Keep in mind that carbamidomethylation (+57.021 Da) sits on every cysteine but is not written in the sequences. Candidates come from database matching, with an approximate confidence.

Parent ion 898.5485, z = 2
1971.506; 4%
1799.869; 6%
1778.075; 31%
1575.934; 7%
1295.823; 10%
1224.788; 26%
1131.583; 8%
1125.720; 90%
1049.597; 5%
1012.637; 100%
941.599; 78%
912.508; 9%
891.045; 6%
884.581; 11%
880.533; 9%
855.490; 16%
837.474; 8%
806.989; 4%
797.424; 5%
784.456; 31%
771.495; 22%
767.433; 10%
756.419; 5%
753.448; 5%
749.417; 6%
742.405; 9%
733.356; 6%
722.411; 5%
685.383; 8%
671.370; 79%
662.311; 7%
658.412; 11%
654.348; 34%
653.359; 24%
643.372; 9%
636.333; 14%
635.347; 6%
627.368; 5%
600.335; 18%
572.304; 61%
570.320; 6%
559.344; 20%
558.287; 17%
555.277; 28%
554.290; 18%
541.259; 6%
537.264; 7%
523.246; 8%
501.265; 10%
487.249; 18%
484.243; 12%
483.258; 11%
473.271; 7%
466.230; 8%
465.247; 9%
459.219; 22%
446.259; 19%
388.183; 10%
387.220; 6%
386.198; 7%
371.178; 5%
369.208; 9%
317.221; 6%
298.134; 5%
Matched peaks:
317.221: y3
369.208: b4-18
387.220: b4
388.183: internal ATTN
446.259: y4
473.271: a5
483.258: b5-18
484.243: b5-17
501.265: b5
554.290: b6-18
555.277: b6-17
559.344: y5
572.304: b6
643.372: a7
653.359: b7-18
654.348: b7-17
658.412: y6
671.370: b7
767.433: b8-17
771.495: y7
784.456: b8
837.474: b9-18
855.490: b9
884.581: y8
912.508: b10
941.599: y9
1012.637: y10
1125.720: y11
1224.788: y12
1295.823: y13
Peptide call: IATTNAVIAGLIVLEGLK
Estimated confidence: 99%
Monoisotopic mass: 1795.0819 Da
Error: +0.3 ppm
Share of listed intensity explained: 72%
Cleavages seen: 12 of 17
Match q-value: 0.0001
Protein match: SUMO-activating enzyme subunit 2 (Uba2, Q9Z1F9)
Residues: 385-402
Taxon: Mus musculus
Cleavage: one end was not made by the enzyme

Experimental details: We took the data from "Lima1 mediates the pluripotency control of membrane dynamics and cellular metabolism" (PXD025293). Species sampled: Mus musculus. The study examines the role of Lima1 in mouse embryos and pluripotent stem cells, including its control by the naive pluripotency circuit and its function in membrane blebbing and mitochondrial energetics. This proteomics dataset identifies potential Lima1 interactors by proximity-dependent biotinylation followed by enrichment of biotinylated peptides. Recorded for this sample: treatment: proximity-dependent biotinylation of Lima1 interactors; extract: anti-biotin antibody enrichment of biotinylated peptides. Proteolysis was carried out with trypsin. Spectrometer: timsTOF Pro. The peak lists were processed by MaxQuant, which moves fragments of known charge to their 1+ m/z.